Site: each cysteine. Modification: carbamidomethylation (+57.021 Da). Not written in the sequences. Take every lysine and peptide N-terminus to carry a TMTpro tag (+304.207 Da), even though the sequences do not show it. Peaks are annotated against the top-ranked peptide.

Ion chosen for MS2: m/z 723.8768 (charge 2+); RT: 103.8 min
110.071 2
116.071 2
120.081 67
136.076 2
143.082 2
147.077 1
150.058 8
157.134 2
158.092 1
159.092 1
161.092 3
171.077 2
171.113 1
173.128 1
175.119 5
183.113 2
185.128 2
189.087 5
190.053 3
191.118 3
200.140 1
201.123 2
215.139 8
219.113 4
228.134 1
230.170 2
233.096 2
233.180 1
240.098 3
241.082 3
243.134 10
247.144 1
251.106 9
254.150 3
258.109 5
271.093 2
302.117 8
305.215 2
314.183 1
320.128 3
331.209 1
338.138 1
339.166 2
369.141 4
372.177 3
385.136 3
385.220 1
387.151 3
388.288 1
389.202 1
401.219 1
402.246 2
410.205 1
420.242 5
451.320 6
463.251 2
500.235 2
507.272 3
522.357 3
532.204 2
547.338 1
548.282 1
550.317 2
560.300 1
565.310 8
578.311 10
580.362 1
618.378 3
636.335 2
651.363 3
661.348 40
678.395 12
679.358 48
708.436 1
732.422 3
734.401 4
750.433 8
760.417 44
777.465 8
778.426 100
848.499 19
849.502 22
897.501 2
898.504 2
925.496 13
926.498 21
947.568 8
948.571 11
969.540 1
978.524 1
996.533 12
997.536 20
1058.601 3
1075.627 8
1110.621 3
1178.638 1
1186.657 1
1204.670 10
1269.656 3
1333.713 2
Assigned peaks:
m/z 150.058: y1
m/z 251.106: y2
m/z 338.138: y3
m/z 420.242: b1
m/z 507.272: b2
m/z 578.311: b3
m/z 679.358: b4
m/z 778.426: b5
m/z 925.496: b6
m/z 996.533: b7
m/z 233.096: y2-H2O
m/z 320.128: y3-H2O
m/z 560.300: b3-H2O
m/z 661.348: b4-H2O
m/z 760.417: b5-H2O
m/z 978.524: b7-H2O
m/z 1178.638: b9-H2O
m/z 550.317: a3
m/z 651.363: a4
m/z 750.433: a5
m/z 897.501: a6
m/z 157.134: internal-AL-CO
m/z 161.092: internal-ST-CO
m/z 171.077: internal-ST-H2O
m/z 173.128: internal-TV-CO
m/z 183.113: internal-TV-H2O
m/z 185.128: internal-AL
m/z 189.087: internal-ST
m/z 191.118: internal-FA-CO
m/z 201.123: internal-TV
m/z 219.113: internal-FA
m/z 247.144: internal-VF
m/z 120.081: immonium F
m/z 305.215: cleaved tag
Proposed peptide: DSATVFALSTM
Conf.: 99%
Elemental formula: C57[13C]7H104N12[15N]2O21S
Theoretical neutral mass: 1445.7397 Da
Error: -0.4 ppm
Share of listed intensity explained: 59%
Backbone bonds with an ion: 10 of 10
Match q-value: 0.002
Measured neutral mass: 1445.739 Da

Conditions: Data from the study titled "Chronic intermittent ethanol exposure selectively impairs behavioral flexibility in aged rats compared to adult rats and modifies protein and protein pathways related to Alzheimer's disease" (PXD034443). Material from Rattus norvegicus was analysed. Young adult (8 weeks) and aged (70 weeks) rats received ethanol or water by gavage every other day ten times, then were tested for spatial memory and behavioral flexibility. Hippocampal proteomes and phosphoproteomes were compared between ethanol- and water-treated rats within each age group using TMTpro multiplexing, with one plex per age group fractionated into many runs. Recorded for this sample: material: hippocampus; time: young adult (8 weeks old at start); tmt mix: ethanol gavage and water gavage rats; fraction: 2. Proteolysis: trypsin. Measurements were performed with Q Exactive HF as the instrument.